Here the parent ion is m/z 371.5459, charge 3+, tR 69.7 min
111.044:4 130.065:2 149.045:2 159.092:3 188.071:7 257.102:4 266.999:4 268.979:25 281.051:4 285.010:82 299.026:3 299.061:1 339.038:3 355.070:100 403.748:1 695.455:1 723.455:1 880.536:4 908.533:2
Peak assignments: 908.533: b8 | 880.536: a8 | 159.092: immonium W
Leading candidate: GQDKIRPLW, low, 60%; else other, low, 40%
Neutral mass: 1111.616 Da

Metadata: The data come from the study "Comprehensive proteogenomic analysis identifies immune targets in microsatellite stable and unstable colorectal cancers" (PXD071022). Sample source (organism): Homo sapiens. Sample conditions: material: primary tumor tissue (colon); clinical group: gastrointestinal stromal tumor; extract: HLA class I peptides (W6/32 immunoprecipitation). Proteolytic digestion was not part of the sample preparation. Instrument for these spectra: Orbitrap Ascend.